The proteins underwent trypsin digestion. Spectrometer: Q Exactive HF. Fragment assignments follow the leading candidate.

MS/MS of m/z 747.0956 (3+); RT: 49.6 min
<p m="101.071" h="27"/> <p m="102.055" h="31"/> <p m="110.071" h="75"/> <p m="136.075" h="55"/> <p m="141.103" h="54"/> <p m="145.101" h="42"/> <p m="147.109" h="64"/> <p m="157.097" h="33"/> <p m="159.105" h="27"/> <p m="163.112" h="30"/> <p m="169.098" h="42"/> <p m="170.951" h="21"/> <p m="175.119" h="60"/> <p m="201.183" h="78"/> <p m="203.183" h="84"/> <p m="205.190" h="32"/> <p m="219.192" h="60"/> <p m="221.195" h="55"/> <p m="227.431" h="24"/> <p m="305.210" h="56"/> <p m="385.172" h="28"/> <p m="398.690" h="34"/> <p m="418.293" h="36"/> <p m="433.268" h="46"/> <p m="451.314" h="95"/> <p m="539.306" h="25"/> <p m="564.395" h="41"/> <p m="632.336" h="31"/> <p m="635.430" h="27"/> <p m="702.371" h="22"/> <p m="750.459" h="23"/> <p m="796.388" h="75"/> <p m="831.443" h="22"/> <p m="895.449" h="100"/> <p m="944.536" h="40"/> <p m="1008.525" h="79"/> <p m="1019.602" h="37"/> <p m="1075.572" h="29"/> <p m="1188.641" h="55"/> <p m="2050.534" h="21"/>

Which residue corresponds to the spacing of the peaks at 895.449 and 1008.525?
Spacing 113.076 -> leucine or isoleucine (L/I), residue mass 113.084.

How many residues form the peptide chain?
15 residues in total.

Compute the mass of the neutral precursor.
Taking the proton mass 1.00728 off the m/z and then multiplying by 3 gives 2238.265 Da.

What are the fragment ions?
y1 +K[iTRAQ8plex] = 451.314, y2 +L = 564.395, y3 +A = 635.430, y4 +D = 750.459, y7 +PAT = 1019.602, b1 +[iTRAQ8plex]-Q = 433.268, b4 +M[Oxidation]TD = 796.388, b5 +V = 895.449, b6 +L = 1008.525, b5-CH4SO = 831.443, immonium Q = 101.071, tag ion = 305.210

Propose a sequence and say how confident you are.
- [iTRAQ8plex]-QM[Oxidation]TDVLLVPATDALK[iTRAQ8plex], 99%

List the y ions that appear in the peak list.
y1, y2, y3, y4 and y7.

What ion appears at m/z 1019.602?
The peak at m/z 1019.602 belongs to y7, i.e. the last 7 residues (PATDALK), charge 1+.